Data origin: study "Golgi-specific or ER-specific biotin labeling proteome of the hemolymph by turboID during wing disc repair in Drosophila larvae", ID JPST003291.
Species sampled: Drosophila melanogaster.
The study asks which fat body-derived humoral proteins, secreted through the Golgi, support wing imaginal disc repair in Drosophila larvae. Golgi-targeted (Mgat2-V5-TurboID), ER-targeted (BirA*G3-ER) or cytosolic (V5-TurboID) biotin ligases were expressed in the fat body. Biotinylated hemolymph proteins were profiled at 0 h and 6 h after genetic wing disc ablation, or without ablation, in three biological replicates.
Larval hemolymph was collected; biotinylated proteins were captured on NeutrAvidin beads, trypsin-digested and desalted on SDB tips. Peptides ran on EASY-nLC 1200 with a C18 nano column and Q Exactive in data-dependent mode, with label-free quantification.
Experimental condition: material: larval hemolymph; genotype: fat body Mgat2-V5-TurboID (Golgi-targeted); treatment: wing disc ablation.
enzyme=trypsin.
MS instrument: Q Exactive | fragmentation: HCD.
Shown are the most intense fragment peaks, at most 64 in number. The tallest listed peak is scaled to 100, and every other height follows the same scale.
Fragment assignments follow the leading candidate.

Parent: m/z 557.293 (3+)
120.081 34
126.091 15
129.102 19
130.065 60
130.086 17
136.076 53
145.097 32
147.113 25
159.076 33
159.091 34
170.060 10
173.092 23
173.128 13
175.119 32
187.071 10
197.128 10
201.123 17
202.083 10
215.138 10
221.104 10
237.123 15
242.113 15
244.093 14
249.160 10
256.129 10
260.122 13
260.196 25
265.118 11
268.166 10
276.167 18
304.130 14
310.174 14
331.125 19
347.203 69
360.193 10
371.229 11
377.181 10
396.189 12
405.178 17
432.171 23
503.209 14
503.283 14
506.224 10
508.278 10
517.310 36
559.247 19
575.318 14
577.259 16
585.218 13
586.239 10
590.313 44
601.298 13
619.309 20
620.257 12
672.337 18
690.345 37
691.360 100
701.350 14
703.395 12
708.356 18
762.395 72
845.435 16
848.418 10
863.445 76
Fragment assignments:
y1 147.113
y2 260.196
y4 503.283
y5 590.313
y6 691.360
y7 762.395
y8 863.445
b2 159.076
b3 260.122
b7 708.356
y1-H2O 129.102
y1-NH3 130.086
y3-H2O 371.229
y8-H2O 845.435
y10-H2O++ 508.278
b3-H2O 242.113
b4-H2O 405.178
b6-H2O 619.309
b7-H2O 690.345
internal TA-CO 145.097
internal TA 173.092
internal VT-CO 173.128
internal IT-H2O 197.128
internal VT 201.123
internal SN 202.083
internal IT 215.138
internal TY-CO 237.123
internal NE 244.093
internal TY 265.118
internal SNE 331.125
internal TSNE 432.171
imm. Y 136.076
Proposed sequence: TGTYITAVTATSNEIK (99%)
Mods: none
Elemental formula: C72H120N18O27
Calculated monoisotopic mass: 1668.8570 Da
Explained intensity: 58%
Backbone bonds with an ion: 10 of 15
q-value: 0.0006
Protein match: Avidin (AVD, P02701)
Stretches of unproven order: T1-G2, Y4-A7, N13-E14